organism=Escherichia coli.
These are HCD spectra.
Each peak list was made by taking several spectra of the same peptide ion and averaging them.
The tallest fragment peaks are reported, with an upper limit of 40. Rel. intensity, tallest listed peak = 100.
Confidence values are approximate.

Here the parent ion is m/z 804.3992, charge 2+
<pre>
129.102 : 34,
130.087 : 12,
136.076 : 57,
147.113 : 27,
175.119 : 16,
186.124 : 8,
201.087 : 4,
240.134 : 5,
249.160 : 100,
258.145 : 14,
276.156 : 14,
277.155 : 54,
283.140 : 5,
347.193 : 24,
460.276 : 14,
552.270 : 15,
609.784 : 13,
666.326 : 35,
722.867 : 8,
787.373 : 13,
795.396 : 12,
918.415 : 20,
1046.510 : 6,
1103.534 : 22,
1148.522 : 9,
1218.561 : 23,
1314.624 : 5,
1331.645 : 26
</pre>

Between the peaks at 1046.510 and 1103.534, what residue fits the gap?
A difference of 57.024 is observed; it matches glycine (G), residue mass 57.021.

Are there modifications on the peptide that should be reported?
No, none.

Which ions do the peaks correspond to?
147.113 y1
276.156 y2
347.193 y3
460.276 y4
918.415 y8
1046.510 y9
1103.534 y10
552.270 y10++
1218.561 y11
609.784 y11++
1331.645 y12
666.326 y12++
722.867 y13++
277.155 b2
1148.522 b10
129.102 y1-H2O
130.087 y1-NH3
258.145 y2-H2O
1314.624 b12-H2O
249.160 a2
795.396 precursor-H2O++
186.124 internal GK
201.087 internal AE
136.076 immonium Y

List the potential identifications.
YILDGKDNNDIAEK
Estimated probability: 0.99

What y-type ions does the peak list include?
y1, y2, y3, y4, y8, y9, y10, y11, y12 and y13.

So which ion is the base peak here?
m/z 249.160: a2, the first 2 residues (YI), charge 1+, minus CO.

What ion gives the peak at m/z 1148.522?
Identity of m/z 1148.522: b10 - the first 10 residues (YILDGKDNND), charge 1+.